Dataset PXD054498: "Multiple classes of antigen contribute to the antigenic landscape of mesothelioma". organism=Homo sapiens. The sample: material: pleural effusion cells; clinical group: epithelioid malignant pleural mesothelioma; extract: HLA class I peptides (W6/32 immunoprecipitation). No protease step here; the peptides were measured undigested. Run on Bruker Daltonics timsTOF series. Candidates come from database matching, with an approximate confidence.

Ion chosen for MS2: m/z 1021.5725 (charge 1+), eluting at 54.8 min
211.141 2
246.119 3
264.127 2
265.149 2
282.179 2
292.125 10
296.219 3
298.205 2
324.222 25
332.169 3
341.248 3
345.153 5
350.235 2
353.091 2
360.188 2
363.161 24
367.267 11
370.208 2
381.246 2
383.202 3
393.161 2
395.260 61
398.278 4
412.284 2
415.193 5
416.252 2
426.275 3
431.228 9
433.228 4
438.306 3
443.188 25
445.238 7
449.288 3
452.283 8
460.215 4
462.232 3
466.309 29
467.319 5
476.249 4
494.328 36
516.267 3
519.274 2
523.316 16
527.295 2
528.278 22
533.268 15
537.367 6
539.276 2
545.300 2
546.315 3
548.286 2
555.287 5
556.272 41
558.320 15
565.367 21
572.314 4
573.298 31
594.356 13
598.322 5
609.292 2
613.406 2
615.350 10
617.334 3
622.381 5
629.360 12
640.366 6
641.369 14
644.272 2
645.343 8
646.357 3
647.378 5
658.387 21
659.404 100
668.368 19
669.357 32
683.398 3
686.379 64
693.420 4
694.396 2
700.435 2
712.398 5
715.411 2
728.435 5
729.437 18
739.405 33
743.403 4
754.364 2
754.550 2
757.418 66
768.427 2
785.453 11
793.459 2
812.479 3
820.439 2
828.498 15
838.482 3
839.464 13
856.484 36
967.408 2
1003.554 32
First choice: QYAPLLAVF, probability 99%
Formula: C51H76N10O12
Calculated mass: 1020.5644 Da
Precursor mass error: +0.8 ppm
Matched intensity: 64%
Bonds covered: 7 of 8
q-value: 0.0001
Precursor neutral mass: 1020.565 Da
Fragment matches:
y2: 265.149
y6: 659.404
b2: 292.125
b3: 363.161
b4: 460.215
b5: 573.298
b6: 686.379
b7: 757.418
b8: 856.484
b4-NH3: 443.188
b5-H2O: 555.287
b5-NH3: 556.272
b6-H2O: 668.368
b6-NH3: 669.357
b7-H2O: 739.405
b8-H2O: 838.482
b8-NH3: 839.464
a2: 264.127
a5: 545.300
a6: 658.387
a8: 828.498
prec-H2O: 1003.554
int PL: 211.141
int APL: 282.179
int LLA: 298.205
int PLL: 324.222
int APLL: 395.260
int YAPL: 445.238
int PLLAV: 494.328